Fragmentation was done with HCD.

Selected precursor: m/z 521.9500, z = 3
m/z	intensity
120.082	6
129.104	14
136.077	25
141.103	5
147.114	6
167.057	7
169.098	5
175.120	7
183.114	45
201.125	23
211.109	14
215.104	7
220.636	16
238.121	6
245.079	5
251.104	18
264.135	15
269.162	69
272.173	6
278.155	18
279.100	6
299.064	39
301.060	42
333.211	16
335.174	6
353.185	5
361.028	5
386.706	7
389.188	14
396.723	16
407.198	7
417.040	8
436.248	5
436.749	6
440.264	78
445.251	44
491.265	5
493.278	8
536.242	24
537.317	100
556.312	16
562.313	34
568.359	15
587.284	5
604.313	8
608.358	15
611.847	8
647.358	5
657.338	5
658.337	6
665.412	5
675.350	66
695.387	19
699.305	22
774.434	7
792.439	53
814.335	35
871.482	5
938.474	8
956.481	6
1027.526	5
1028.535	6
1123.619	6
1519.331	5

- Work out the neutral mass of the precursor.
  1562.828 Da = 3 × (m/z − 1.00728).

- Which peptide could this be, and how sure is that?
  KFEAQAPPSAPPAPR (confidence 99%)

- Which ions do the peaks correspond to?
  - F immonium, 120.082
- internal-AP-CO, 141.103
- internal-AP, 169.098
- y1, 175.120
- y4 2+, 220.636
- y5 2+, 269.162
- y2, 272.173
- internal-APPS, 353.185
- b7 2+, 386.706
- y8 2+, 396.723
- y9-H2O 2+, 436.248
- y9-H2O 2+ M+1, 436.749
- y4, 440.264
- y9 2+, 445.251
- y5, 537.317
- b5-NH3, 587.284
- b5, 604.313
- y6, 608.358
- a6, 647.358
- b6-H2O, 657.338
- b6, 675.350
- y7, 695.387
- y8-H2O, 774.434
- y8, 792.439
- y9-H2O, 871.482
- b9-H2O, 938.474
- b9, 956.481
- b10, 1027.526
- b10 M+1, 1028.535

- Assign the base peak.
  That's y5 at m/z 537.317, in other words the last 5 residues (PPAPR), charge 1+.

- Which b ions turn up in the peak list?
  b5, b6, b7, b9 and b10.